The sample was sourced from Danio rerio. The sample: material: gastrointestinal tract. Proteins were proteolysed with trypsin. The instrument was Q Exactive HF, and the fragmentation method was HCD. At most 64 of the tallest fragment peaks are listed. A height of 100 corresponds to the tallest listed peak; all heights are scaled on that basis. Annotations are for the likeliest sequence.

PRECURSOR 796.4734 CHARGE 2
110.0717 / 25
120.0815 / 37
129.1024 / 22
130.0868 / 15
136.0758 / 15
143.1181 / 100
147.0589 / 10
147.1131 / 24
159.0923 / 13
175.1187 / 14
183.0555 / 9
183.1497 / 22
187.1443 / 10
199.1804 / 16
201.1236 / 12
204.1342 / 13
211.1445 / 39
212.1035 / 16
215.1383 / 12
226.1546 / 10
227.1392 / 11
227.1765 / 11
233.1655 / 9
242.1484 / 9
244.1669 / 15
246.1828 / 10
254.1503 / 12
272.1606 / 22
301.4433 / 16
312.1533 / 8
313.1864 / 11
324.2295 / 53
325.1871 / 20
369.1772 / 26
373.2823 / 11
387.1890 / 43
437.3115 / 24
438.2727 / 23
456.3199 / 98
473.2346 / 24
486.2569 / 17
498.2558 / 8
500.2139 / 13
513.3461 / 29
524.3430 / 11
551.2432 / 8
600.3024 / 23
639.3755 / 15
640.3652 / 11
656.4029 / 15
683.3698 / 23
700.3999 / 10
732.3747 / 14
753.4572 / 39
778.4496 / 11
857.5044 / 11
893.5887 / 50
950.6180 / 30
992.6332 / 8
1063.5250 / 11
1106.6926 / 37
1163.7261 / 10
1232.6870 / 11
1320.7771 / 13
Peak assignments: y1 147.1131; y2 246.1828; y4 456.3199; y8 893.5887; y11 1106.6926; y13 1320.7771; b2 272.1606; b3 387.1890; b4 486.2569; b6 600.3024; y1-18 129.1024; y1-17 130.0868; b2-18 254.1503; b3-18 369.1772; a1 143.1181; a2 244.1669; int VGGV 313.1864; int LIP 324.2295; int PNL 325.1871; int LIPL 437.3115; int PNLI 438.2727
Call: [Carbamidomethyl]-ITDVGGVPNLIPLVK
Reliability: 75%
Precursor neutral mass: 1590.932 Da